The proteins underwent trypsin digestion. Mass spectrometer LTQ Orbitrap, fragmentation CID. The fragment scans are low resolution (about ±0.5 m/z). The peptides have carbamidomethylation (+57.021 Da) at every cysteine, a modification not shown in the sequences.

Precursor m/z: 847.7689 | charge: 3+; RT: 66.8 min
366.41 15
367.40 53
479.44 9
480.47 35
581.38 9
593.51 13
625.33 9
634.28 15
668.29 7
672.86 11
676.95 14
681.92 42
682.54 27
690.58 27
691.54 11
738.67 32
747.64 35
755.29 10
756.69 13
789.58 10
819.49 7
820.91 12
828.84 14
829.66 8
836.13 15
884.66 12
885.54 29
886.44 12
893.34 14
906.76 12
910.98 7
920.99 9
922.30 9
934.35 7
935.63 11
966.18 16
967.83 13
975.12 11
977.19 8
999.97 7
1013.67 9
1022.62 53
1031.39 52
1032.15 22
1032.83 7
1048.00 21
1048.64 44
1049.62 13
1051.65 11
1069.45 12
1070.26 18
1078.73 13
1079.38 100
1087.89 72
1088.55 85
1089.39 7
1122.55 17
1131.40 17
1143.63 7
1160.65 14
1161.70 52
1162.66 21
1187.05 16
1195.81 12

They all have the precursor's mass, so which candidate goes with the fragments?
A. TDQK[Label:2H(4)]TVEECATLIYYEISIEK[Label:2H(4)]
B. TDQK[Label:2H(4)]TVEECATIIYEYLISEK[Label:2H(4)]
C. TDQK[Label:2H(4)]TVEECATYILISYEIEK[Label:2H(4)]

The answer is B.

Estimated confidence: secure
Identified fragments: 367.40 (y3) | 480.47 (y4) | 581.38 (y9++) | 593.51 (y5) | 625.33 (b11-H2O++) | 634.28 (b11++) | 681.92 (b12-H2O++) | 738.67 (b13-H2O++) | 747.64 (b13++) | 884.66 (b15-H2O++) | 885.54 (y7) | 886.44 (y7 iso1) | 935.63 (b8) | 966.18 (b16-H2O++) | 975.12 (b16++) | 1022.62 (b17-H2O++) | 1031.39 (b17++) | 1048.64 (y8) | 1049.62 (y8 iso1) | 1087.89 (b18++) | 1143.63 (y9-H2O) | 1161.70 (y9) | 1162.66 (y9 iso1)